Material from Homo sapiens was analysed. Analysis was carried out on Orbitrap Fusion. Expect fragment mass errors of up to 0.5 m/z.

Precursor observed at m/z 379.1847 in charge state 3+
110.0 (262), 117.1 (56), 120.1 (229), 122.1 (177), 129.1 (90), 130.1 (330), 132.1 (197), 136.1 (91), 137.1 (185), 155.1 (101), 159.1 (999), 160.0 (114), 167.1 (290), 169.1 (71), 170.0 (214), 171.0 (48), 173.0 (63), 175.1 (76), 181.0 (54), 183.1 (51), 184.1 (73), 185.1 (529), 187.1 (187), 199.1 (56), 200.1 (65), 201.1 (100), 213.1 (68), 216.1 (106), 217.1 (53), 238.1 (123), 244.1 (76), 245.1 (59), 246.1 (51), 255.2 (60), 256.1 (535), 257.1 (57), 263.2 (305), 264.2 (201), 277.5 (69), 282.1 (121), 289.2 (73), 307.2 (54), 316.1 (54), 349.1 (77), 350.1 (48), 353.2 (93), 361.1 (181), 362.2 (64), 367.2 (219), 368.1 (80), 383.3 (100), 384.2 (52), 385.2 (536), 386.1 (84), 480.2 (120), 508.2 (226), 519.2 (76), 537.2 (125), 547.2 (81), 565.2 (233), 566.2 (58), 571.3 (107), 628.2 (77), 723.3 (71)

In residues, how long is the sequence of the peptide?
The peptide is 9 residues long.

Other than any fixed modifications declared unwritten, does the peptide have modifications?
Yes, the peptide is modified: a heavy SILAC label on R1 and a heavy SILAC label on R9.

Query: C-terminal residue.
R, arginine.

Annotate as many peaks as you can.
185.1  y1 +R(+10)
256.1  y2 +A
385.2  y3 +E
571.3  y4 +W
628.2  y5 +G
508.2  b4
565.2  b5 +G
167.1  y1-H2O
238.1  y2-H2O
361.1  b3-H2O
547.2  b5-H2O
367.2  y3-H2O or b6-H2O²⁺
159.1  imm(W)
386.1  y3 M+1
566.2  b5 M+1

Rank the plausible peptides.
R(+10)PDEGWEAR(+10)
Posterior probability: 99%

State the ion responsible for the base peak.
The ion imm(W) accounts for m/z 159.1: the immonium ion of tryptophan.

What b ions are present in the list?
b4 and b5.

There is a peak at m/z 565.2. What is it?
Ion: b5. m/z: 565.2. Corresponds to the first 5 residues (RPDEG), charge 1+.